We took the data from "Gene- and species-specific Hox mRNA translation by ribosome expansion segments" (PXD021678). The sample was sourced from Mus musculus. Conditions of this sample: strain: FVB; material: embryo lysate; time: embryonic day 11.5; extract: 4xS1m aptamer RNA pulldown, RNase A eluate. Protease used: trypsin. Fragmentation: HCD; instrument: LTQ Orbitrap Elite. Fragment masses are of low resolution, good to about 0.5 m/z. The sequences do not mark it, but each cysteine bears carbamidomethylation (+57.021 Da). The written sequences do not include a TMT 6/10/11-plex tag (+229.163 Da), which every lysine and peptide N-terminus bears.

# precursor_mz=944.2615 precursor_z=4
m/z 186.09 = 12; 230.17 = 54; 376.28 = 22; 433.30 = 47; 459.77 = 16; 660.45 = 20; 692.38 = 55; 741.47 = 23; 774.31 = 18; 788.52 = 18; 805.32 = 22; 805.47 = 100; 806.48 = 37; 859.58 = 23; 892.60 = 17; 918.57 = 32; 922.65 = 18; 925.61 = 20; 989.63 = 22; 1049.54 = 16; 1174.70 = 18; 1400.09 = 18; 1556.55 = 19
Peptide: M[Oxidation]DSLLIAGQINTYCQNIKEFTAQNLGK - 90%
Modified residues: oxidation on M1; Elemental formula: C157[13C]12H276N39[15N]3O50S2; Theoretical neutral mass: 3773.0101 Da; Share of listed intensity explained: 63%; Species: Mus musculus; Measured neutral mass: 3773.017 Da
Matched peaks: 805.47 is b5, 692.38 is b4, 433.30 is y2, 806.48 is b5+i, 918.57 is b6, 859.58 is y6, 989.63 is b7, 376.28 is y1, 660.45 is y4, 788.52 is y5, 1174.70 is b9, 459.77 is b6^2